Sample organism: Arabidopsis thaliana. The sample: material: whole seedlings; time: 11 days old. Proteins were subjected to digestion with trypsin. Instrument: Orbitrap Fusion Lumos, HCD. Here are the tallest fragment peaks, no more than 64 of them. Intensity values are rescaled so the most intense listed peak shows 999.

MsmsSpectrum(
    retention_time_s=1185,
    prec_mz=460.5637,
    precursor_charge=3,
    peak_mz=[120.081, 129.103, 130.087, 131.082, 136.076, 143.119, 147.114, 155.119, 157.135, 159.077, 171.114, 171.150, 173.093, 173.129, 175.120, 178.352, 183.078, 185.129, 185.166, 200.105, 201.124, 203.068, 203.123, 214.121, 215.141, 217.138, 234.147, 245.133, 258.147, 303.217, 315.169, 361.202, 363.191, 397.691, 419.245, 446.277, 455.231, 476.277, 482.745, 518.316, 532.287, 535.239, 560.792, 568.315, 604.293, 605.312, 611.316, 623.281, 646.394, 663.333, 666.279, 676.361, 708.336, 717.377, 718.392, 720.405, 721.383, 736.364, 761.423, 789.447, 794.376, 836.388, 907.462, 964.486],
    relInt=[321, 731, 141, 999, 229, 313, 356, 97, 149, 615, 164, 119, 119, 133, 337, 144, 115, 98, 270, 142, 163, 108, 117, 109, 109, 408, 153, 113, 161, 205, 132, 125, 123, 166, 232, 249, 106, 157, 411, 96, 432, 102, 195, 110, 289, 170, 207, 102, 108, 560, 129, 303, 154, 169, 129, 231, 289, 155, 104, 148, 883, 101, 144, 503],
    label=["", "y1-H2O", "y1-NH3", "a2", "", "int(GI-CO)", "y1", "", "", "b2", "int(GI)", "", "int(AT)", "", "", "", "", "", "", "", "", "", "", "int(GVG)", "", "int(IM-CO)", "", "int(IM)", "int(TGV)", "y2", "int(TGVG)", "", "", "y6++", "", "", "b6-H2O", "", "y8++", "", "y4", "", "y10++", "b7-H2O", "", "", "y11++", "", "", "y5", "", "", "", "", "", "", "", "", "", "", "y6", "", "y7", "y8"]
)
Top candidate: SATGVGIMMNDRK
Estimated probability: 99%
Other candidates: n/a
PTMs: none; Formula: C55H98N18O19S2; Theoretical neutral mass: 1378.6697 Da; Cleavages seen: 9 of 12; Observed mass: 1378.669 Da